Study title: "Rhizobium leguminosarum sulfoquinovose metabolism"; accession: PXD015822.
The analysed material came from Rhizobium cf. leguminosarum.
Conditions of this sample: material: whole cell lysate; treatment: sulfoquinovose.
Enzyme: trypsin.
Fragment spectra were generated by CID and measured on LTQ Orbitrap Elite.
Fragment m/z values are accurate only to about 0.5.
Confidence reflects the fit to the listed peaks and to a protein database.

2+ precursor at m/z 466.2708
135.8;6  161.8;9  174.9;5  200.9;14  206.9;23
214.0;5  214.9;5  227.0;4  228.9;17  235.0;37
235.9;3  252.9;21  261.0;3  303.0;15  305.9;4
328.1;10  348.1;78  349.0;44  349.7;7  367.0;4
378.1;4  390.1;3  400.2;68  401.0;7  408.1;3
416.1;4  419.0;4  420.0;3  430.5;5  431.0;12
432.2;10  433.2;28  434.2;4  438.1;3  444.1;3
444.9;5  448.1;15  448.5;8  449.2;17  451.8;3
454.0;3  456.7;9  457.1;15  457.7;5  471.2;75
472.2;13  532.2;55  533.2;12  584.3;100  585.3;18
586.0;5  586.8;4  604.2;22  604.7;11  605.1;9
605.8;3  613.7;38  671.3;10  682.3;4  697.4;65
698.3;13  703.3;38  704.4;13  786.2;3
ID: AYILAPQR - very high, 99%
Modifications: none
Calculated monoisotopic mass: 930.5287 Da
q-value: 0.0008
Measured neutral mass: 930.527 Da
Stretches of unproven order: A1-Y2
Identified fragments:
135.8;6 [none]  161.8;9 [none]  174.9;5 [y1]  200.9;14 [none]  206.9;23 [a2]
214.0;5 [none]  214.9;5 [none]  227.0;4 [none]  228.9;17 [none]  235.0;37 [b2]
235.9;3 [none]  252.9;21 [none]  261.0;3 [none]  303.0;15 [y2]  305.9;4 [none]
328.1;10 [none]  348.1;78 [b3]  349.0;44 [none]  349.7;7 [none]  367.0;4 [none]
378.1;4 [none]  390.1;3 [none]  400.2;68 [y3]  401.0;7 [y3 13C]  408.1;3 [none]
416.1;4 [none]  419.0;4 [none]  420.0;3 [none]  430.5;5 [none]  431.0;12 [none]
432.2;10 [none]  433.2;28 [a4]  434.2;4 [none]  438.1;3 [none]  444.1;3 [none]
444.9;5 [none]  448.1;15 [none]  448.5;8 [none]  449.2;17 [none]  451.8;3 [none]
454.0;3 [none]  456.7;9 [none]  457.1;15 [parent-H2O++]  457.7;5 [none]  471.2;75 [y4]
472.2;13 [y4 13C]  532.2;55 [b5]  533.2;12 [b5 13C]  584.3;100 [y5]  585.3;18 [y5 13C]
586.0;5 [none]  586.8;4 [none]  604.2;22 [none]  604.7;11 [none]  605.1;9 [none]
605.8;3 [none]  613.7;38 [none]  671.3;10 [none]  682.3;4 [none]  697.4;65 [y6]
698.3;13 [y6 13C]  703.3;38 [none]  704.4;13 [none]  786.2;3 [none]